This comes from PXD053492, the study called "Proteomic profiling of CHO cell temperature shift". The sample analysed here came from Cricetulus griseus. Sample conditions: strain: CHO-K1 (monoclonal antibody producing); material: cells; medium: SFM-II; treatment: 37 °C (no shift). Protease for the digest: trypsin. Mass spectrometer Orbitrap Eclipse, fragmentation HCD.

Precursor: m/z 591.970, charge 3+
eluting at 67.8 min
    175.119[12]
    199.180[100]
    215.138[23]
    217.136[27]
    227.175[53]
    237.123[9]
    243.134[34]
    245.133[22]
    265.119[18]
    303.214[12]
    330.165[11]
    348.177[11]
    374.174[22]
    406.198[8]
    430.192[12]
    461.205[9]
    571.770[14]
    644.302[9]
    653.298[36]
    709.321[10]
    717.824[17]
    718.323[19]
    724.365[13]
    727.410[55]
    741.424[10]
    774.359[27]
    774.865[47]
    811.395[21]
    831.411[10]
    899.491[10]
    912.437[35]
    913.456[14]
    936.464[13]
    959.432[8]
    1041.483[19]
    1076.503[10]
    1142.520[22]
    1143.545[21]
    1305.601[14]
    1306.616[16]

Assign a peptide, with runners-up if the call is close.
LLLEYTETSYEEKR
Probability: 99%

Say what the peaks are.
- 175.119: y(1)
- 303.214: y(2)
- 724.365: y(5)
- 811.395: y(6)
- 406.198: y(6)(2+)
- 912.437: y(7)
- 1041.483: y(8)
- 1142.520: y(9)
- 571.770: y(9)(2+)
- 1305.601: y(10)
- 653.298: y(10)(2+)
- 717.824: y(11)(2+)
- 774.359: y(12)(2+)
- 227.175: b(2)
- 644.302: y(10)-H2O(2+)
- 709.321: y(11)-NH3(2+)
- 199.180: a(2)
- 215.138: internal LE-CO
- 237.123: internal YT-CO
- 243.134: internal LE
- 265.119: internal YT
- 718.323: y(11)(2+) isotope
- 774.865: y(12)(2+) isotope

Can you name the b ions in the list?
b2.

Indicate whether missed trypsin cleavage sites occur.
Missed cleavages: 1; C-terminal to K13.